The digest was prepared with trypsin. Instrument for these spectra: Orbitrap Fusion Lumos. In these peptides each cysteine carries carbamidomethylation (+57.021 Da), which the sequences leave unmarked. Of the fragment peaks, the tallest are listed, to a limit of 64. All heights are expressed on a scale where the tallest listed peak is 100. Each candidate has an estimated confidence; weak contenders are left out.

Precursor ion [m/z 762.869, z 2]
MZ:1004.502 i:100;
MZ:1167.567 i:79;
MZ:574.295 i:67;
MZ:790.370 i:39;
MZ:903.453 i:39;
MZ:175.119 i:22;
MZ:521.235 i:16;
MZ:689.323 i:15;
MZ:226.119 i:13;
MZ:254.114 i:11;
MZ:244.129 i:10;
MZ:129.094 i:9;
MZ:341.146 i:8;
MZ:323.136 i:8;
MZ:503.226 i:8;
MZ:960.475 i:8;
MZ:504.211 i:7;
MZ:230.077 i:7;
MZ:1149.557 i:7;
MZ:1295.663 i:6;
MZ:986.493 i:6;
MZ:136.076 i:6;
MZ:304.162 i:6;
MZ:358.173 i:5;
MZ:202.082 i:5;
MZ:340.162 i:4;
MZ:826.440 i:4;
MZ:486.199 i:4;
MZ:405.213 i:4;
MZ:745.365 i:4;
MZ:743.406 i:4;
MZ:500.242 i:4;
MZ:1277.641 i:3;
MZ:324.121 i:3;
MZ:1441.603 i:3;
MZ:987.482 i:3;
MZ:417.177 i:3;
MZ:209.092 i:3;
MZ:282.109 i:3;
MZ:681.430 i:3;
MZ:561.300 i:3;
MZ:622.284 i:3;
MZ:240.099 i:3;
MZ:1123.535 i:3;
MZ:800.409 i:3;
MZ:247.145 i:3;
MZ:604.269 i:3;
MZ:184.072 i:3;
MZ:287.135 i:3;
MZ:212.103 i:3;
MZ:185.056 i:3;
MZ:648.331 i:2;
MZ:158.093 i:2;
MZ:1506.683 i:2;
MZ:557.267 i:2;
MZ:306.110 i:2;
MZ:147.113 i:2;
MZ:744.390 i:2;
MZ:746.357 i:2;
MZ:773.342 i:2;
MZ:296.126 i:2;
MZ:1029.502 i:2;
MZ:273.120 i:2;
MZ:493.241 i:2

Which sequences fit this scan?
1) NDKYTLTDGNVER, 0.99

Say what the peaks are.
immonium Y	136.076
y1-NH3	158.093
y1	175.119
a2	202.082
b2	230.077
internal DK	244.129
y2-NH3	287.135
y2	304.162
b3-H2O	340.162
b3-NH3	341.146
b3	358.173
a4	493.241
y4-NH3	500.242
b4-H2O	503.226
b4-NH3	504.211
b4	521.235
y5-NH3	557.267
y5	574.295
b5-H2O	604.269
b5	622.284
y11²⁺	648.331
y6	689.323
y7-NH3	773.342
y7	790.370
y8	903.453
y9-H2O	986.493
y9-NH3	987.482
y9	1004.502
y10-H2O	1149.557
y10	1167.567
y11-H2O	1277.641
y11	1295.663

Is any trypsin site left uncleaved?
Cleavage did not occur after K3; the total is 1.

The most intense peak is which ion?
The ion y9 gives the peak at m/z 1004.502; it corresponds to the last 9 residues (TLTDGNVER), charge 1+.

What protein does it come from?
Uncharacterized protein (g.22117, A0A1B6EJT4, Cuerna arida), residues 73 to 85.

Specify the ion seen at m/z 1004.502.
The peak at m/z 1004.502 is the ion y9, which here means the last 9 residues (TLTDGNVER), charge 1+.